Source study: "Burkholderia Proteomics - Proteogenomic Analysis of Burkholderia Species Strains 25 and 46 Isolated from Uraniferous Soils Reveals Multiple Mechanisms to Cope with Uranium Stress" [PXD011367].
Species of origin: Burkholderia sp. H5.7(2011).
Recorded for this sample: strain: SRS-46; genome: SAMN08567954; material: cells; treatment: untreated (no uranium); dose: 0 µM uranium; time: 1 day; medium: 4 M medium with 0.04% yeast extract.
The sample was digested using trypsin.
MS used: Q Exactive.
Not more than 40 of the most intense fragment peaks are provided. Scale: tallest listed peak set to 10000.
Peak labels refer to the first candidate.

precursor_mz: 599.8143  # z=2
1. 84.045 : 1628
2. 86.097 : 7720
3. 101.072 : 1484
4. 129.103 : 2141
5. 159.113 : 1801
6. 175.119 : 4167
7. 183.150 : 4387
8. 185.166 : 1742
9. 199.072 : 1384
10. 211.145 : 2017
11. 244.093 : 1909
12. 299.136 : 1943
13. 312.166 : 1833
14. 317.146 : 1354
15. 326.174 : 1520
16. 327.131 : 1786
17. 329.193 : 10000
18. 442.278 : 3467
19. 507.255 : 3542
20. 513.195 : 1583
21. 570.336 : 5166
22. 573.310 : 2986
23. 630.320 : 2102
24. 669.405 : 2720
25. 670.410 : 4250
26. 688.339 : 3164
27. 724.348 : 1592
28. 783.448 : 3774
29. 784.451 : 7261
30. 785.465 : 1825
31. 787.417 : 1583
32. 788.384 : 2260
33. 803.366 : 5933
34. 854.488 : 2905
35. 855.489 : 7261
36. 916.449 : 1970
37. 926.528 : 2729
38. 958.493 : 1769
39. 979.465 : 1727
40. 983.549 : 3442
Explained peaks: 175.119 (y1 +R), 329.193 (y3 +PG), 442.278 (y4 +L), 570.336 (y5 +Q), 669.405 (y6 +V), 783.448 (y7 +N), 854.488 (y8 +A), 312.166 (y3-NH3), 199.072 (b2-H2O), 327.131 (b4-H2O), 513.195 (b6-NH3), 244.093 (internal N[Deamidated]GA), 84.045 (immonium Q-NH3), 86.097 (immonium L/I), 101.072 (immonium Q)
Proposed sequence: TN[Deamidated]GAANVQLPGR [near certain]
Matched intensity: 42%
Stretches of unproven order: T1-A4, P10-G11